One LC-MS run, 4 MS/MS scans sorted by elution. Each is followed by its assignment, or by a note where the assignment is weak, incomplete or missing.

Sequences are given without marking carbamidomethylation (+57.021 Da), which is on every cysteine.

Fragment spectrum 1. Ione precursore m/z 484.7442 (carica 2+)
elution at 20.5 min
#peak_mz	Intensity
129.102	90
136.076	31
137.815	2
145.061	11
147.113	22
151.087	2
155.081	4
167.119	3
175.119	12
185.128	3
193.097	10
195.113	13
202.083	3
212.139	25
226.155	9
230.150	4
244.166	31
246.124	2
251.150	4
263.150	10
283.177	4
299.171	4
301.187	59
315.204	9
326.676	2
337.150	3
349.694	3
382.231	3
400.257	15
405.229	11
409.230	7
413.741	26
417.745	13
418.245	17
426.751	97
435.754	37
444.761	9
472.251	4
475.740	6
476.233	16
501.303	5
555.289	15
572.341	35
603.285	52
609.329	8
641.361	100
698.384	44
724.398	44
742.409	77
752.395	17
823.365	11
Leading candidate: KTS[Phospho]ATVGPK - almost certain
Precursor mass error: -0.1 ppm
Protein: Histone H2AX (H2AX, P16104)
Interpreted peaks: 129.102 -> y(1)-H2O, 147.113 -> y(1), 155.081 -> internal-GP, 212.139 -> b(2)-H2O, 226.155 -> y(2)-H2O, 230.150 -> b(2), 244.166 -> y(2), 283.177 -> y(3)-H2O, 299.171 -> b(3)-H3PO4, 301.187 -> y(3), 400.257 -> y(4), 435.754 -> p-H3PO4²⁺, 475.740 -> p-H2O²⁺, 476.233 -> p-NH3²⁺, 501.303 -> y(5), 572.341 -> y(6), 641.361 -> y(7)-H3PO4, 724.398 -> b(8)-H3PO4, 742.409 -> y(8)-H3PO4, 823.365 -> y(8)-NH3

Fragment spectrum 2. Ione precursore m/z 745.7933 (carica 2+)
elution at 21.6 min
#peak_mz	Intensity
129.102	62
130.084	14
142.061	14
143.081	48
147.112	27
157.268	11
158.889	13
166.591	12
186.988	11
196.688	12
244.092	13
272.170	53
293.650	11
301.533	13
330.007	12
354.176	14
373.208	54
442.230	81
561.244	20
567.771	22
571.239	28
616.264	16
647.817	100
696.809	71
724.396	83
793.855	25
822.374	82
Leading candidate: AAESET[Phospho]PGKS[Phospho]PEK - more likely than not; alternatively AAES[Phospho]ETPGKS[Phospho]PEK - less likely
Protein: Ribosomal L1 domain-containing protein 1 (RSL1D1, O76021)
Interpreted peaks under the best match: 129.102 -> y(1)-H2O, 130.084 -> y(1)-NH3, 143.081 -> b(2), 147.112 -> y(1), 373.208 -> y(3), 442.230 -> y(4)-H3PO4, 561.244 -> y(10)-H3PO4²⁺, 571.239 -> b(6)-H3PO4, 696.809 -> p-H3PO4²⁺, 724.396 -> y(7)-H3PO4, 822.374 -> y(7)

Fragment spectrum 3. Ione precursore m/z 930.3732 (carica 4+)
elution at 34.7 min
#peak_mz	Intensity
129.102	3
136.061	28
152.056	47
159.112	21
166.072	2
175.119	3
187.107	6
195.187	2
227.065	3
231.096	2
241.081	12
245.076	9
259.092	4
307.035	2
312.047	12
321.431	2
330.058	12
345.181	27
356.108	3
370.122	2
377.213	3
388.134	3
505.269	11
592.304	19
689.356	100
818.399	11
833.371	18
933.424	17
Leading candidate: SVS[Phospho]DPVEDKKEQESDEEEEEEEEDEPSGATTR - about even; alternatively SVSDPVEDKKEQES[Phospho]DEEEEEEEEDEPSGATTR - about even
Protein: Biorientation of chromosomes in cell division protein 1-like 1 (BOD1L1, Q8NFC6)
Interpreted peaks under the best match: 159.112 -> a(2), 175.119 -> y(1), 187.107 -> b(2), 227.065 -> internal-ED-H2O, 231.096 -> internal-EE-CO, 241.081 -> internal-EE-H2O, 245.076 -> internal-ED, 259.092 -> internal-EE, 345.181 -> y(7)²⁺, 370.122 -> internal-EEE-H2O, 377.213 -> y(3), 388.134 -> internal-EEE, 505.269 -> y(5), 592.304 -> y(6), 689.356 -> y(7), 818.399 -> y(8), 933.424 -> y(9)

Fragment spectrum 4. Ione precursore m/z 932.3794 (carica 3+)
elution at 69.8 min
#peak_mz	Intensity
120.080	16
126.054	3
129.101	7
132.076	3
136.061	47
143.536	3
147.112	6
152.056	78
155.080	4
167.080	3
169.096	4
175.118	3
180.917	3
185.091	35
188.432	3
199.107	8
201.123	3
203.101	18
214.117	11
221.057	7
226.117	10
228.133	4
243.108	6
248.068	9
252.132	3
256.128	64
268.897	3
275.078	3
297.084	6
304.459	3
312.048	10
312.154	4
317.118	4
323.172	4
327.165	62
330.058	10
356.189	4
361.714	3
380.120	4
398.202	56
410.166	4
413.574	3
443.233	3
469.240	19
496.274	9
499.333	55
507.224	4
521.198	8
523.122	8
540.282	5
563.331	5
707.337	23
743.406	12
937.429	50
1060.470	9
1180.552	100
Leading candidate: [Acetyl]-AAAAAAAGDS[Phospho]DSWDADAFS[Phospho]VEDPVRK - about even; alternatively [Acetyl]-AAAAAAAGDSDS[Phospho]WDADAFS[Phospho]VEDPVRK - less likely
Protein: Eukaryotic translation initiation factor 3 subunit J (EIF3J, O75822)
Interpreted peaks under the best match: 120.080 -> imm. F, 129.101 -> y(1)-H2O, 147.112 -> y(1), 167.080 -> b(2)-H2O, 185.091 -> b(2), 214.117 -> internal-AAA, 228.133 -> a(3), 256.128 -> b(3), 312.154 -> internal-DPV, 327.165 -> b(4), 398.202 -> b(5), 469.240 -> b(6), 499.333 -> y(4), 540.282 -> b(7), 743.406 -> y(6)

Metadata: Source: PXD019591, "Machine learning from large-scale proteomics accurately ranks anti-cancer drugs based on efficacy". The sample derives from Homo sapiens. Recorded for this sample: material: cancer cell line. Protease for the digest: trypsin. The instrument in this experiment was Q Exactive Plus.